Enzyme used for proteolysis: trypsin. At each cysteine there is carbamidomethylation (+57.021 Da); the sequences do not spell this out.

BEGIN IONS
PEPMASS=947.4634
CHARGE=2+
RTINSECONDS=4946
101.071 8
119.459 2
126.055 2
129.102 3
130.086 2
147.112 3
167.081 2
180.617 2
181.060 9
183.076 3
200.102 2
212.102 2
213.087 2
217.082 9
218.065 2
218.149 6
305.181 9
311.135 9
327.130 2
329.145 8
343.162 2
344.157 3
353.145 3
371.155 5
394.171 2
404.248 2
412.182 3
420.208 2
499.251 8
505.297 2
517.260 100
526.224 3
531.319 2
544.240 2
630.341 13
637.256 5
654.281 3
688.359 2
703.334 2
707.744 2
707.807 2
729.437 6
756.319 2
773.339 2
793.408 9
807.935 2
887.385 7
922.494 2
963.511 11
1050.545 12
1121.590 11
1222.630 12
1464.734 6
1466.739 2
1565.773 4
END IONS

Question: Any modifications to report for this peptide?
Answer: No modifications to list.

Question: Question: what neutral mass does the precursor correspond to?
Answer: Evaluating 2 × (m/z − 1.00728) gives 1892.912 Da.

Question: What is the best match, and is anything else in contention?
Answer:
1. EAQTNQTASGLYIPDSAK: 0.99

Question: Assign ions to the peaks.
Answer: 101.07 [immonium Q]; 129.10 [y1-18]; 130.09 [y1-17]; 147.11 [y1]; 183.08 [b2-18]; 200.10 [AQ internal]; 213.09 [PD internal]; 218.15 [y2]; 305.18 [y3]; 311.14 [b3-18]; 329.15 [b3]; 344.16 [QTN internal]; 371.16 [PDSA internal]; 412.18 [b4-18]; 420.21 [y4]; 499.25 [y5-18]; 517.26 [y5]; 526.22 [b5-18]; 544.24 [b5]; 630.34 [y6]; 654.28 [b6-18]; 756.32 [b7-17]; 773.34 [b7]; 793.41 [y7]; 963.51 [y9]; 1050.55 [y10]; 1121.59 [y11]; 1222.63 [y12]; 1464.73 [y14]; 1565.77 [y15]

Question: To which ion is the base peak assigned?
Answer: Peak m/z 517.260 -> y5: the last 5 residues (PDSAK), charge 1+.

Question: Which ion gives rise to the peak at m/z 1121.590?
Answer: The annotation at m/z 1121.590 is y11, which stands for the last 11 residues (ASGLYIPDSAK), charge 1+.

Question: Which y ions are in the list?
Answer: y1, y2, y3, y4, y5, y6, y7, y9, y10, y11, y12, y14 and y15.

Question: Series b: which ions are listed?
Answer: b3, b5 and b7.